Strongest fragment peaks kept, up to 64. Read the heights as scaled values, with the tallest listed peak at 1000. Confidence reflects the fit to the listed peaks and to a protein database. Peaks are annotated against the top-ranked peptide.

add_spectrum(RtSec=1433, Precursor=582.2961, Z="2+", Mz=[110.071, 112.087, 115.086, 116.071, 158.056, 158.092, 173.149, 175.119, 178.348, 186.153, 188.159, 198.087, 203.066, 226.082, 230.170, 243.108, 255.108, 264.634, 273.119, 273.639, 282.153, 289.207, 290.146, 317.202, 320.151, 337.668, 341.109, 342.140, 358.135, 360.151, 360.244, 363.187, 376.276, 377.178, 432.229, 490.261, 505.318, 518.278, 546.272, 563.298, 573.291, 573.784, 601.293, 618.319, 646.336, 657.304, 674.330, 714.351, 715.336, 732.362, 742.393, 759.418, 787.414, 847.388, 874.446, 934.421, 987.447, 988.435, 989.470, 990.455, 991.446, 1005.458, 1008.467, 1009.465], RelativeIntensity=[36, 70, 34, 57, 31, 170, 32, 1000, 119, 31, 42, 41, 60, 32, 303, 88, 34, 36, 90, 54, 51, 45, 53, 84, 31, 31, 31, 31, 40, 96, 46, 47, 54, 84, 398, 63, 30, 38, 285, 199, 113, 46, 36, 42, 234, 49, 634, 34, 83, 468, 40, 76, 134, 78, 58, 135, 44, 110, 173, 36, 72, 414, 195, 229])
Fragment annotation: y1 (175.119), y2 (290.146), y3 (377.178), y4 (490.261), y5 (618.319), y6 (732.362), y7 (847.388), b1 (317.202), b2 (432.229), b3 (546.272), b4 (674.330), b5 (787.414), b6 (874.446), b7 (989.470), y1-NH3 (158.092), y2-NH3 (273.119), y3-NH3 (360.151), y5-NH3 (601.293), y6-H2O (714.351), y6-NH3 (715.336), b4-NH3 (657.304), a1 (289.207), a3 (518.278), a4 (646.336), a5 (759.418), precursor-H2O²⁺ (573.291), precursor-NH3²⁺ (573.784), internal-SD (203.066), internal-NQ (243.108), internal-DNQ (358.135), immonium R-NH3 (112.087), tag ion (230.170)
Sequence: [TMT6plex]-SDNQISDR
Certainty: 0.99
Modified residues: a TMT 6/10/11-plex tag on the N-terminus
Formula: C43[13C]4H79N14[15N]O19
Precursor error: -0.4 ppm
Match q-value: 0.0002
Species: Homo sapiens
Precursor neutral mass: 1162.578 Da
Order not fixed by the main ion series: none

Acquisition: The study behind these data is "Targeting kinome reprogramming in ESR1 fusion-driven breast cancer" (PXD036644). The study's record names Homo sapiens and Mus musculus. Digestion enzyme: trypsin. MS/MS on LTQ Orbitrap, fragmentation by HCD.